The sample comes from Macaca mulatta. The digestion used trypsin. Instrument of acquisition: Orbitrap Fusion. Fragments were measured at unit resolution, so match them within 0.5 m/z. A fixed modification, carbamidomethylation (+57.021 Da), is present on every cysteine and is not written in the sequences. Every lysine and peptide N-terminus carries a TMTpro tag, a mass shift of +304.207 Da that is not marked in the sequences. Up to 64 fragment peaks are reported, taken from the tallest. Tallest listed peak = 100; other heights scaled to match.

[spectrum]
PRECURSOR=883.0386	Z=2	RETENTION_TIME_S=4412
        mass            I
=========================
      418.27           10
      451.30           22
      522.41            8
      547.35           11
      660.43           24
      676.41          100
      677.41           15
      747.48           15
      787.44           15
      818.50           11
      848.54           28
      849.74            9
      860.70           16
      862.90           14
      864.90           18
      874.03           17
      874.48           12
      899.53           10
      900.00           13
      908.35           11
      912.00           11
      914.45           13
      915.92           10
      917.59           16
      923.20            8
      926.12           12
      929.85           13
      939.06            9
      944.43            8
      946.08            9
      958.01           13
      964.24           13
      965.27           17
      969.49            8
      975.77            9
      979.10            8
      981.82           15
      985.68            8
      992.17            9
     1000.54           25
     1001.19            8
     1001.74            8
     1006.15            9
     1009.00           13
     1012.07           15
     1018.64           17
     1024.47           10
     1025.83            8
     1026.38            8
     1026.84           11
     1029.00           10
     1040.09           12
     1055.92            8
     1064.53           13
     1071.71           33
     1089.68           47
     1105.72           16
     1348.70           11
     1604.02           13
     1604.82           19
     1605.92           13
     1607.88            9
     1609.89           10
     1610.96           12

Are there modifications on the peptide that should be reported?
No, none.

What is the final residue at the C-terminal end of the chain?
Lysine, K.

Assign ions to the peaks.
y1	451.30
y3	676.41
y4	747.48
y5	848.54
y8	1105.72
b2	547.35
b3	660.43
b5	818.50
b6	917.59
b7	1018.64
b8	1089.68
b6-H2O	899.53
b7-H2O	1000.54
b8-H2O	1071.71
prec-H2O^2+	874.03
y3 13C	677.41

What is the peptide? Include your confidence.
1. ELLGTVTAPQK	near certain, 99%

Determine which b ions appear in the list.
b2, b3, b5, b6, b7 and b8.